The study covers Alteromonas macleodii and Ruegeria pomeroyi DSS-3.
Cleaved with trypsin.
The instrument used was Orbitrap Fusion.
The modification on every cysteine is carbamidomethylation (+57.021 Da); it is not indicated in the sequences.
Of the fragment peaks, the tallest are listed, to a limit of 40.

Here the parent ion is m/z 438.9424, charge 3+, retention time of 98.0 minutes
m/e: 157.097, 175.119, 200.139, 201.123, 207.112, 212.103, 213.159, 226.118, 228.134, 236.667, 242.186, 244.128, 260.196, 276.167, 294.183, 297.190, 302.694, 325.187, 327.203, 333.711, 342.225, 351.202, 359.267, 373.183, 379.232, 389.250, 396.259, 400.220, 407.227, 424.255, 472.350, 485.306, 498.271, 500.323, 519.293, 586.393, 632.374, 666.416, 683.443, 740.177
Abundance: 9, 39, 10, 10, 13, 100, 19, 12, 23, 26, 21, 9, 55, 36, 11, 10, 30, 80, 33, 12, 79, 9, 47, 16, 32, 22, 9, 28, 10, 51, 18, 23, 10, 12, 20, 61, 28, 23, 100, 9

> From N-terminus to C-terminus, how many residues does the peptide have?
12 residues long.

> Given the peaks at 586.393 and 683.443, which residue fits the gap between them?
With a residue mass of 97.053, proline (P) matches the gap of 97.050.

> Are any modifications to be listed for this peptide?
No, there is none to report.

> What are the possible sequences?
1. LKGVSFPNIVLK 85%
2. LKGVSFPNIVIK 15%

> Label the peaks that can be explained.
260.20 is y2, 359.27 is y3, 472.35 is y4, 586.39 is y5, 683.44 is y6, 342.23 is y6²⁺, 242.19 is b2, 485.31 is b5, 632.37 is b6, 666.42 is y6-NH3, 333.71 is y6-NH3²⁺, 157.10 is GV internal, 200.14 is NI-CO internal, 212.10 is PN internal, 213.16 is IV internal, 226.12 is GVS-H2O internal, 228.13 is NI internal, 244.13 is GVS internal, 325.19 is PNI internal, 327.20 is NIV internal, 424.26 is PNIV internal

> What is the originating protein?
Oligopeptide/dipeptide ABC transporter, permease protein (SPO1658, Q5LSV8, Ruegeria pomeroyi), residues 252 to 263.